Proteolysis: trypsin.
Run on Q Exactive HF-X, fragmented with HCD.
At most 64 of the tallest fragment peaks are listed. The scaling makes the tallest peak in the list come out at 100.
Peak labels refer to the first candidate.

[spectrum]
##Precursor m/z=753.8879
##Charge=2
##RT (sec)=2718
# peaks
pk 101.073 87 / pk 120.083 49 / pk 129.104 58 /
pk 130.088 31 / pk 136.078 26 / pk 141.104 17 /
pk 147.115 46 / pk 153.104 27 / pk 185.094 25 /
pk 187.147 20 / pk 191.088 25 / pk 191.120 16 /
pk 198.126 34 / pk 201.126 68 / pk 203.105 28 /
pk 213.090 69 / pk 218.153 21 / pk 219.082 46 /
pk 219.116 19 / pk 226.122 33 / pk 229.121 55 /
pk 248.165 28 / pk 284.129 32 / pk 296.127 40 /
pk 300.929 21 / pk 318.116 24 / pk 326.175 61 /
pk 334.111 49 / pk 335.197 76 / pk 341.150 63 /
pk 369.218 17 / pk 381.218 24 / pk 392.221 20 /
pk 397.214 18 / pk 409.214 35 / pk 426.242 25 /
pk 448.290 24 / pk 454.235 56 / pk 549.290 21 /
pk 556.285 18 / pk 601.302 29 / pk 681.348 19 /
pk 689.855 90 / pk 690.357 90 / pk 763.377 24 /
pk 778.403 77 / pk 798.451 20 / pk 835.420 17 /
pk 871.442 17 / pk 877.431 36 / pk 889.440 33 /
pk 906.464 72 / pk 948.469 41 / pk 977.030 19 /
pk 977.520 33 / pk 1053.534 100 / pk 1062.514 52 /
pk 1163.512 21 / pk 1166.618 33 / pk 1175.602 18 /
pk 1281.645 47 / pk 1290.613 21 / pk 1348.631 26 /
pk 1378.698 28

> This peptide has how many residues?
The peptide has 13 residues.

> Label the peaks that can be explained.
{"y1 +K": 147.115, "y2 +T": 248.165, "y3 +S": 335.197, "y7": 778.403, "y8 +Q": 906.464, "y9 +F": 1053.534, "y10 +L": 1166.618, "y11 +D": 1281.645, "y12 +P": 1378.698, "y12++": 689.855, "b2 +[Carbamidomethyl]-AP": 226.122, "b3 +D": 341.150, "b4 +L": 454.235, "b5 +F": 601.302, "y1-H2O": 129.104, "y1-NH3": 130.088, "y8-NH3": 889.440, "y12-NH3++": 681.348, "a1": 101.073, "a2": 198.126, "a4": 426.242, "int(PD-CO)": 185.094, "int(IS)": 201.126, "int(PD)": 213.090, "int(DL)": 229.121, "int(PDL)": 326.175, "imm. F": 120.083, "y12++ M+1": 690.357}

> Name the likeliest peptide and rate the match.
{"[Carbamidomethyl]-APDLFQSNEISTK": 0.85}

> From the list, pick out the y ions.
y1, y2, y3, y7, y8, y9, y10, y11 and y12.

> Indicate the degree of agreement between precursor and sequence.
+16.6 ppm, based on a calculated m/z of 753.8754.

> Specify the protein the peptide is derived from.
ABC transporter substrate-binding protein (KII88_04895, A0AB35FZ04, Leuconostoc gelidum), residues 89 to 101 (other genes whose proteins hold it: 2).

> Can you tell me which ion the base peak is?
Peak at m/z 1053.534, assigned y9: the last 9 residues (FQSNEISTK), charge 1+.